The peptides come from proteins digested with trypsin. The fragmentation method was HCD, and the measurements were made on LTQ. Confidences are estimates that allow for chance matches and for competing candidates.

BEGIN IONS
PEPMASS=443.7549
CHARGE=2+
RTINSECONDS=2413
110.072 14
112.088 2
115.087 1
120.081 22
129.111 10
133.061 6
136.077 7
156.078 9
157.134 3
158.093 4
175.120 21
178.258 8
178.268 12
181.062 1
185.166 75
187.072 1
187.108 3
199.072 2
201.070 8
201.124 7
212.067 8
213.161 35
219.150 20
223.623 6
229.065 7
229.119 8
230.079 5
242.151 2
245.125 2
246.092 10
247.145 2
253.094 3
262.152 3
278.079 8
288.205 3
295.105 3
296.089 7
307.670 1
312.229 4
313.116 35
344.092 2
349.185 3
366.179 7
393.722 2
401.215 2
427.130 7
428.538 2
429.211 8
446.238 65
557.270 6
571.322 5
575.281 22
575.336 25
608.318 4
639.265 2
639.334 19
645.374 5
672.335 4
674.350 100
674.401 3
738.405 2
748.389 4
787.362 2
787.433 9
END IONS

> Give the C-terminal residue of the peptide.
R, arginine.

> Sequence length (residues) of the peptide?
Peptide length = 8 residues.

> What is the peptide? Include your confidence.
VIVEPSSR
Chance of being right: 99%
Runners-up: none

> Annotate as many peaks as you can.
175.120 (y1), 262.152 (y2), 349.185 (y3), 446.238 (y4), 223.623 (y4^2+), 575.281 (y5), 674.350 (y6), 787.433 (y7), 213.161 (b2), 312.229 (b3), 158.093 (y1-17), 245.125 (y2-17), 429.211 (y4-17), 557.270 (y5-18), 185.166 (a2), 201.124 (internal VE-28), 229.119 (internal VE), 112.088 (imm. R-17)